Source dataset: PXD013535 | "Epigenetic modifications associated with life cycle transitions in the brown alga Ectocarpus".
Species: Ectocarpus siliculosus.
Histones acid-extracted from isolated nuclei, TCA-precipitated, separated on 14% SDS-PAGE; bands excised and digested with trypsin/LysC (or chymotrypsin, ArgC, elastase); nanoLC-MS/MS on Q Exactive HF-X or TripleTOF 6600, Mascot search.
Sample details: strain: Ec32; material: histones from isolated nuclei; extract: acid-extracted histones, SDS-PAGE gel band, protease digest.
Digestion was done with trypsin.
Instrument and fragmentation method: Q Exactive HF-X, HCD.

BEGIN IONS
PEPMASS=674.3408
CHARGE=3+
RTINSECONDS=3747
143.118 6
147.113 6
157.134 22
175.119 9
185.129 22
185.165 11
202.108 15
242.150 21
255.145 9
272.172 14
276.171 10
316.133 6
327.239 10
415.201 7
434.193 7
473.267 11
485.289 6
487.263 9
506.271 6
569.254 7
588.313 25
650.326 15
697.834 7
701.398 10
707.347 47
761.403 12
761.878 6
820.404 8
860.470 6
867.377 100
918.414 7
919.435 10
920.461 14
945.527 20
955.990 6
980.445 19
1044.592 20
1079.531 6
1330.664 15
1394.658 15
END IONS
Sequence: ASFSLVHTYADQLTQSPR (very likely, 90%)
Modified residues: none
Share of listed intensity explained: 13%
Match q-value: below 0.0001
Source protein: Pyridoxamine 5'-phosphate oxidase-related (Esi_0007_0158, D8LRT6)
Species: Ectocarpus siliculosus
Measured neutral mass: 2020.001 Da
Order taken from the database: A1-Q12, Q15-S16
Interpreted peaks: 175.119: y1, 255.145: y2-17, 272.172: y2, 487.263: y4, 588.313: y5, 701.398: y6